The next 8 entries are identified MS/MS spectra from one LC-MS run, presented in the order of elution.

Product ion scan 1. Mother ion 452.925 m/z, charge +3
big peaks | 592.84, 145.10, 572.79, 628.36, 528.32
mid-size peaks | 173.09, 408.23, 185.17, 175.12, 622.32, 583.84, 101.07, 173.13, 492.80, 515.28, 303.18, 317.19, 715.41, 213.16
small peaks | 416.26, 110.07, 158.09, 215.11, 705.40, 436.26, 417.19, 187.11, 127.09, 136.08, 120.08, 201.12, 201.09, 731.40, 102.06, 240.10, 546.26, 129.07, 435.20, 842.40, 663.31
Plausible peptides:
#1 TAEALRGELVAAR | 0.99
Share of listed intensity explained: 68%; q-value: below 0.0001
Ion assignments:
m/z 175.12: y1
m/z 317.19: y3
m/z 416.26: y4
m/z 715.41: y7
m/z 436.26: y8 2+
m/z 492.80: y9 2+
m/z 528.32: y10 2+
m/z 592.84: y11 2+
m/z 628.36: y12 2+
m/z 173.09: b2
m/z 158.09: y1-NH3
m/z 583.84: y11-H2O 2+
m/z 145.10: a2
m/z 185.17: int. LV-CO
m/z 201.09: int. AE
m/z 213.16: int. LV
m/z 102.06: Imm-E

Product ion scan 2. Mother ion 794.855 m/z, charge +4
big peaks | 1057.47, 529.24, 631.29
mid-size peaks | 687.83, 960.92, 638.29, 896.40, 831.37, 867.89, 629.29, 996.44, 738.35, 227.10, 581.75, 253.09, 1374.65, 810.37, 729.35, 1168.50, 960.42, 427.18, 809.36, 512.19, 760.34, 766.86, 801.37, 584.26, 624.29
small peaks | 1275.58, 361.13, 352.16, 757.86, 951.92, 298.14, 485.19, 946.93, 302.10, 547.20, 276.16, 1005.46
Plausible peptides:
#1 HDVC[Carbamidomethyl]PTVHESLVTGSDGEAQPEAEPEEEK | 0.99
Share of listed intensity explained: 97%; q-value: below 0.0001; Source protein: Large ribosomal RNA subunit accumulation protein YceD (H16_A2572, Q0K8L6); Organism: Cupriavidus necator
Ion assignments:
m/z 276.16: y2
m/z 631.29: y5
m/z 760.34: y6
m/z 831.37: y7
m/z 960.42: y8
m/z 1057.47: y9
m/z 529.24: y9 2+
m/z 253.09: b2
m/z 352.16: b3
m/z 512.19: b4
m/z 809.36: b7
m/z 581.75: b10 2+
m/z 1275.58: b11
m/z 638.29: b11 2+
m/z 1374.65: b12
m/z 687.83: b12 2+
m/z 738.35: b13 2+
m/z 766.86: b14 2+
m/z 810.37: b15 2+
m/z 867.89: b16 2+
m/z 896.40: b17 2+
m/z 960.92: b18 2+
m/z 996.44: b19 2+
m/z 1168.50: y10-NH3
m/z 584.26: y10-H2O 2+
m/z 629.29: b11-H2O 2+
m/z 729.35: b13-H2O 2+
m/z 757.86: b14-H2O 2+
m/z 801.37: b15-H2O 2+
m/z 951.92: b18-H2O 2+
m/z 227.10: int. PE
m/z 298.14: int. PEA
m/z 302.10: int. DGE
m/z 361.13: int. TGSD
m/z 427.18: int. PEAE
m/z 485.19: int. EPEE

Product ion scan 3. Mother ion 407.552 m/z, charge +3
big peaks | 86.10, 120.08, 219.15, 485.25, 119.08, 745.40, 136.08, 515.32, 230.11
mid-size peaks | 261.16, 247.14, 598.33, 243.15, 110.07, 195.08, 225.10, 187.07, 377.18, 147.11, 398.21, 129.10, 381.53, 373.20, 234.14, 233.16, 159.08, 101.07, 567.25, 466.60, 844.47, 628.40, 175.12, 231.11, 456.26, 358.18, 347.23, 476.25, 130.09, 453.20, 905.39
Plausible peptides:
#1 TQFVFISHNK | 0.99
Share of listed intensity explained: 67%; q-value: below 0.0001; Source protein: Chromosome partition protein Smc (smc, Q0KA09); Organism: Cupriavidus necator
Ion assignments:
m/z 147.11: y1
m/z 261.16: y2
m/z 398.21: y3
m/z 485.25: y4
m/z 598.33: y5
m/z 745.40: y6
m/z 373.20: y6 2+
m/z 844.47: y7
m/z 230.11: b2
m/z 377.18: b3
m/z 476.25: b4
m/z 129.10: y1-H2O
m/z 130.09: y1-NH3
m/z 219.15: int. FV-CO
m/z 225.10: int. SH
m/z 247.14: int. FV
m/z 86.10: Imm-L/I
m/z 101.07: Imm-Q
m/z 110.07: Imm-H
m/z 120.08: Imm-F

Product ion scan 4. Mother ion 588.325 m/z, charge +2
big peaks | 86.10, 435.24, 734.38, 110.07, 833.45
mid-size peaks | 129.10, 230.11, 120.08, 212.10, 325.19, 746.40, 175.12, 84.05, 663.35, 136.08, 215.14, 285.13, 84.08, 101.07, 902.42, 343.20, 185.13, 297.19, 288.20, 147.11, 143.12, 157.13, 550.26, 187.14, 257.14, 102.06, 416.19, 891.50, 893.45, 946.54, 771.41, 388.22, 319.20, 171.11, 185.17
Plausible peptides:
#1 GATLVAIDPYR | 0.99
Share of listed intensity explained: 64%; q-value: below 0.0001; Source protein: Molybdopterin oxidoreductase (H16_A3292, Q0K6K5); Organism: Cupriavidus necator
Ion assignments:
m/z 175.12: y1
m/z 435.24: y3
m/z 550.26: y4
m/z 663.35: y5
m/z 734.38: y6
m/z 833.45: y7
m/z 946.54: y8
m/z 230.11: b3
m/z 343.20: b4
m/z 212.10: b3-H2O
m/z 325.19: b4-H2O
m/z 101.07: a2
m/z 143.12: int. VA-CO
m/z 157.13: int. AI-CO
m/z 171.11: int. VA
m/z 185.13: int. AI
m/z 187.14: int. TL-CO
m/z 215.14: int. TL
m/z 86.10: Imm-L/I
m/z 136.08: Imm-Y

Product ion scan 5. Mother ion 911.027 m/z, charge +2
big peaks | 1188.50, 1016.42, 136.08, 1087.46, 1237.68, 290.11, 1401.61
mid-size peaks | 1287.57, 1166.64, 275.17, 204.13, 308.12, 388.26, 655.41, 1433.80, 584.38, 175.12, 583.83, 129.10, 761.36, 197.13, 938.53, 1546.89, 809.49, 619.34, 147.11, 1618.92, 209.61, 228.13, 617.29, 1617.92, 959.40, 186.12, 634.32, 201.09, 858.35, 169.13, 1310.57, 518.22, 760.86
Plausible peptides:
#1 RIETPLVELDAPVIAGK | 0.99
Share of listed intensity explained: 37%; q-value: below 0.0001; Source protein: Uracil phosphoribosyltransferase (upp, Q0KD57); Organism: Cupriavidus necator
Ion assignments:
m/z 147.11: y1
m/z 204.13: y2
m/z 275.17: y3
m/z 388.26: y4
m/z 584.38: y6
m/z 655.41: y7
m/z 809.49: b7
m/z 938.53: b8
m/z 1166.64: b10
m/z 583.83: b10 2+
m/z 1237.68: b11
m/z 619.34: b11 2+
m/z 1433.80: b13
m/z 1546.89: b14
m/z 1617.92: b15
m/z 129.10: y1-H2O
m/z 186.12: y2-H2O
m/z 1618.92: b15 M+1
Likely interfering peptide: GSYLNVTAGTMEEMYR, 2+, precursor 911.41. Ions: y1 175.12, b3 308.12, b6 634.32, y6 858.35, y7 959.40, y8 1016.42, y9 1087.46, y10 1188.50, y11 1287.57, y12 1401.61

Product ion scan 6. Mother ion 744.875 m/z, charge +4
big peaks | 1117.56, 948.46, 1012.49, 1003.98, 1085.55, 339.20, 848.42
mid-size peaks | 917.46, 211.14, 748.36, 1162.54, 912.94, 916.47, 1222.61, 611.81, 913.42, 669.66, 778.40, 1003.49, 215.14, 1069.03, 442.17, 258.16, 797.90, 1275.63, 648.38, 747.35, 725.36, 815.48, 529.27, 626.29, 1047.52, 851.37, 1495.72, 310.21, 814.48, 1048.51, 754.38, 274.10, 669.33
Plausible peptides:
#1 AIDGTWVPIQAETVC[Carbamidomethyl]LHGDGAHALAFAR | 0.90
Share of listed intensity explained: 67%; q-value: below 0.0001; Source protein: 5-oxoprolinase subunit A (pxpA, Q0KFE3); Organism: Cupriavidus necator
Ion assignments:
m/z 648.38: y6
m/z 1085.55: y11
m/z 1222.61: y12
m/z 611.81: y12 2+
m/z 1495.72: y14
m/z 748.36: y14 2+
m/z 797.90: y15 2+
m/z 848.42: y16 2+
m/z 912.94: y17 2+
m/z 948.46: y18 2+
m/z 1012.49: y19 2+
m/z 1069.03: y20 2+
m/z 1117.56: y21 2+
m/z 778.40: y22 3+
m/z 1003.49: y19-H2O 2+
m/z 1003.98: y19-NH3 2+
m/z 626.29: b6-H2O
m/z 725.36: b7-H2O
m/z 211.14: int. PI
m/z 274.10: int. DGT
m/z 310.21: int. VPI
m/z 339.20: int. PIQ

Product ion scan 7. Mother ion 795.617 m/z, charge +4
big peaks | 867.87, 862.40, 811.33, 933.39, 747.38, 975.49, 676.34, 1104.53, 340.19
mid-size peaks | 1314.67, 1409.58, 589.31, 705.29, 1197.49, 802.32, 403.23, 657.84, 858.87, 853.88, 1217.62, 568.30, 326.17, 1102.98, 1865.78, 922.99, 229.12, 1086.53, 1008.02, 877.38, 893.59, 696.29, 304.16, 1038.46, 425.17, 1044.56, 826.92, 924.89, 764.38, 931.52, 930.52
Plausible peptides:
#1 EDAHDYRYFPDPDLMPLEIDASWVER | 0.99
Share of listed intensity explained: 91%; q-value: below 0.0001; Source protein: Aspartyl/glutamyl-tRNA(Asn/Gln) amidotransferase subunit B (gatB, Q0KFG1); Organism: Cupriavidus necator
Ion assignments:
m/z 304.16: y2
m/z 403.23: y3
m/z 589.31: y4
m/z 676.34: y5
m/z 747.38: y6
m/z 862.40: y7
m/z 975.49: y8
m/z 1104.53: y9
m/z 1217.62: y10
m/z 1314.67: y11
m/z 657.84: y11 2+
m/z 1197.49: b9
m/z 1409.58: b11
m/z 705.29: b11 2+
m/z 811.33: b13 2+
m/z 867.87: b14 2+
m/z 1865.78: b15
m/z 933.39: b15 2+
m/z 1038.46: b17 2+
m/z 1102.98: b18 2+
m/z 1086.53: y9-H2O
m/z 696.29: b11-H2O 2+
m/z 802.32: b13-H2O 2+
m/z 858.87: b14-H2O 2+
m/z 229.12: int. DL
m/z 326.17: int. PDL
m/z 340.19: int. PLE
m/z 425.17: int. PDPD
m/z 568.30: int. PLEID

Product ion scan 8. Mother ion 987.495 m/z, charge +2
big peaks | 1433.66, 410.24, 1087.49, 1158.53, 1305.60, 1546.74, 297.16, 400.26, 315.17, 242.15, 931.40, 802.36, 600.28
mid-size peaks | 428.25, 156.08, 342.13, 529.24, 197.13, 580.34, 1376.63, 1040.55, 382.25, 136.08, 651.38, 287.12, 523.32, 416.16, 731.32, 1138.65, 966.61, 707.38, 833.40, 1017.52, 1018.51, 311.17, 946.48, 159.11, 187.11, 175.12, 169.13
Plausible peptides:
#1 SVAGLLGAFAGVEAMALEMH | 0.99
Share of listed intensity explained: 76%; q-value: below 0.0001; Source protein: Formate dehydrogenase-specific chaperone (torD, Q0K7K6); Organism: Cupriavidus necator
Ion assignments:
m/z 156.08: y1
m/z 287.12: y2
m/z 416.16: y3
m/z 529.24: y4
m/z 600.28: y5
m/z 731.32: y6
m/z 802.36: y7
m/z 931.40: y8
m/z 1087.49: y10
m/z 1158.53: y11
m/z 1305.60: y12
m/z 1376.63: y13
m/z 1433.66: y14
m/z 1546.74: y15
m/z 187.11: b2
m/z 315.17: b4
m/z 428.25: b5
m/z 297.16: b4-H2O
m/z 410.24: b5-H2O
m/z 523.32: b6-H2O
m/z 580.34: b7-H2O
m/z 651.38: b8-H2O
m/z 159.11: a2
m/z 400.26: a5
m/z 242.15: int. AGL

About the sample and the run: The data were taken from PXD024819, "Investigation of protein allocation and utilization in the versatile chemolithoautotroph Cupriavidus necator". The sample under study is from Cupriavidus necator H16. Sample details: strain: H16 (DSM 428); genome: GCA_000009285.2; material: whole cells; setting: chemostat steady state; medium: minimal medium, ammonium limitation (fructose carbon source); dilution rate: 0.20 per hour. Protease used: trypsin. The instrument was Q Exactive HF, and the fragmentation method was HCD.